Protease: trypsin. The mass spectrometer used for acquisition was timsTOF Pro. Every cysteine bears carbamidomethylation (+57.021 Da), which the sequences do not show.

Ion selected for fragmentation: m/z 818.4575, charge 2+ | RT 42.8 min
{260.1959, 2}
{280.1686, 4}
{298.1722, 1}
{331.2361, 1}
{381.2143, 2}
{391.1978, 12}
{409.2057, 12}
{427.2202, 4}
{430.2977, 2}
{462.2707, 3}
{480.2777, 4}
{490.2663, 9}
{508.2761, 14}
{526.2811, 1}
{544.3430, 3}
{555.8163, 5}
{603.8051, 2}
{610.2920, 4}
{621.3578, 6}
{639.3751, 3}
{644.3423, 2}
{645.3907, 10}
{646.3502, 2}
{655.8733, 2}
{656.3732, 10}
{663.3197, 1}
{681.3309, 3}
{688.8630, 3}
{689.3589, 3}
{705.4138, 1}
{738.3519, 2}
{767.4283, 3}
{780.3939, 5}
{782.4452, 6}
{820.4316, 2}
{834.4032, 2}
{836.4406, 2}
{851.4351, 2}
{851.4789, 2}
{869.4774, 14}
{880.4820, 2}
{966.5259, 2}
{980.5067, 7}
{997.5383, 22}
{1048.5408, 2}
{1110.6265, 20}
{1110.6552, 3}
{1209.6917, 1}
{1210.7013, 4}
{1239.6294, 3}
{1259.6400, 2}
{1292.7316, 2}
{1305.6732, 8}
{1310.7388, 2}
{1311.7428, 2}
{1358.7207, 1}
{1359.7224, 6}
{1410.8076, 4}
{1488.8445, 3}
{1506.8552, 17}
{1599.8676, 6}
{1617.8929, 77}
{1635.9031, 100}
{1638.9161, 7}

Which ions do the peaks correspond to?
260.20 -> y2; 298.17 -> a3; 331.24 -> y3; 409.21 -> b4-H2O; 427.22 -> b4; 430.30 -> y4; 490.27 -> y9-H2O 2+; 508.28 -> b5-H2O; 526.28 -> b5; 544.34 -> y5; 555.82 -> y10 2+; 603.81 -> b11 2+; 621.36 -> b6-H2O; 639.38 -> b6; 644.34 -> b12-H2O 2+; 645.39 -> y6; 655.87 -> y12 2+; 688.86 -> b13 2+; 689.36 -> b13 2+ iso1; 705.41 -> y13 2+; 767.43 -> b7; 782.45 -> y7; 836.44 -> b8-H2O; 851.48 -> y8-H2O; 869.48 -> y8; 980.51 -> y9-NH3; 997.54 -> y9; 1110.63 -> y10; 1209.69 -> y11; 1292.73 -> y12-H2O; 1305.67 -> b12; 1310.74 -> y12; 1311.74 -> y12 iso1; 1358.72 -> b13-H2O; 1488.84 -> y14-H2O; 1506.86 -> y14; 1635.90 -> parent

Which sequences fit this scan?
EPVTVLQSHTNVALK
Chance of being right: 99%
Other possibilities: nothing close

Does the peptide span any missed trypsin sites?
None.

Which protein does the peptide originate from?
Transcobalamin-like C-terminal domain-containing protein (LOC101268953, A0A8C7QGX4, Oncorhynchus mykiss), residues 315 to 329; number of other genes with the same peptide: 3.

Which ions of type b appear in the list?
b4, b5, b6, b7, b11, b12 and b13.

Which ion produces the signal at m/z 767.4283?
You are looking at b7 at m/z 767.4283, which corresponds to the first 7 residues (EPVTVLQ), charge 1+.